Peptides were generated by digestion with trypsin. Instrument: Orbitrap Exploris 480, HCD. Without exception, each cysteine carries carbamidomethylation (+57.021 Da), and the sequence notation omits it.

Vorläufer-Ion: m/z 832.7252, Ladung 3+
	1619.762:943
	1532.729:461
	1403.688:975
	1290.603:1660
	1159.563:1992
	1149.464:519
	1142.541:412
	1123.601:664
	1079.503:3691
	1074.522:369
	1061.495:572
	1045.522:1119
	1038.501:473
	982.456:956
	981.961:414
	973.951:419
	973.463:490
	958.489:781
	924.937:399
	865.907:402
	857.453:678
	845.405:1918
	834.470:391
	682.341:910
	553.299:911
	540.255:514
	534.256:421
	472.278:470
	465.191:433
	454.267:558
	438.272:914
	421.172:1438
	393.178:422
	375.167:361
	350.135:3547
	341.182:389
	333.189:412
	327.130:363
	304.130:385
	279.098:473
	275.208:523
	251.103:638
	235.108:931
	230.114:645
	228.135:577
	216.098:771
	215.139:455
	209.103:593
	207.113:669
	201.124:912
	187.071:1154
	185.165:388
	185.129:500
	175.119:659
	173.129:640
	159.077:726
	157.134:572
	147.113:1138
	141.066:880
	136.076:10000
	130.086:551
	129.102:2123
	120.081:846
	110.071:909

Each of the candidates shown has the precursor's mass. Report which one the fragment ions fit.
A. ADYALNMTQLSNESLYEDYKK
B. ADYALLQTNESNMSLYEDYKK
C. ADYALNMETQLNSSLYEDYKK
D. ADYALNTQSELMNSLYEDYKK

Option D: ADYALNTQSELMNSLYEDYKK.

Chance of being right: 0.99
Fragment ions:
y1 147.11
y2 275.21
y3 438.27
y4 553.30
y5 682.34
y6 845.41
y7 958.49
y8 1045.52
y9 1159.56
y10 1290.60
y11 1403.69
y12 1532.73
y13 1619.76
y15^2 924.94
y16^2 981.96
y17^2 1038.50
b2 187.07
b3 350.14
b4 421.17
b5 534.26
y1-H2O 129.10
y1-NH3 130.09
y9-NH3 1142.54
y14-NH3^2 865.91
a2 159.08
a4 393.18
int(AL-CO) 157.13
int(SL-CO) 173.13
int(AL) 185.13
int(SL) 201.12
int(YA-CO) 207.11
int(NT) 216.10
int(LN) 228.14
int(TQ) 230.11
int(YA) 235.11
int(DY-CO) 251.10
int(DY) 279.10
immonium Y 136.08
y16^2 iso1 982.46